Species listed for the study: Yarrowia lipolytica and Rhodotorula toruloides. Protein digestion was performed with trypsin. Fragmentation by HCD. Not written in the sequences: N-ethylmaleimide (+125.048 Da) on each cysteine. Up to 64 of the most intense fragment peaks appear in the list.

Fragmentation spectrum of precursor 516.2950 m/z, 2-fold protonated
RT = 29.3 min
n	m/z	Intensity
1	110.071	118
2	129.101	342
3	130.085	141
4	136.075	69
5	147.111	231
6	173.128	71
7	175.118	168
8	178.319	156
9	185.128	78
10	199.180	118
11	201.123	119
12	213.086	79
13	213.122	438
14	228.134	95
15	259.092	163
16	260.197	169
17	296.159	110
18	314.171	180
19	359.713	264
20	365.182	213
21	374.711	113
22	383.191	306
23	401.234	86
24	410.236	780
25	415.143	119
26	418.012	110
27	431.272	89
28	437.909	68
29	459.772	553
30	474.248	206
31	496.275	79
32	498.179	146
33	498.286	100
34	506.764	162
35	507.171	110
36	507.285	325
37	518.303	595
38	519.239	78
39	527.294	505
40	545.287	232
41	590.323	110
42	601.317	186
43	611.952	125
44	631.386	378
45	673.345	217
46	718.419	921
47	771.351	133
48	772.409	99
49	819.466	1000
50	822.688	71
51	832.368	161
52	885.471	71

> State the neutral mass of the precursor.
1030.575 Da [(m/z − 1.00728) × 2].

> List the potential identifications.
(ac)-AVTSISQRK - confident

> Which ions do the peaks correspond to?
147.111: y1+; 431.272: y3+; 518.303: y4+; 631.386: y5+; 718.419: y6+; 359.713: y6++; 819.466: y7+; 410.236: y7++; 459.772: y8++; 213.122: b2+; 314.171: b3+; 601.317: b6+; 885.471: b8+; 129.101: y1-H2O+; 130.085: y1-NH3+; 401.234: y7-H2O++; 296.159: b3-H2O+; 383.191: b4-H2O+; 496.275: b5-H2O+; 185.128: a2+; 507.285: parent-H2O++; 173.128: internal VT-CO; 201.123: internal VT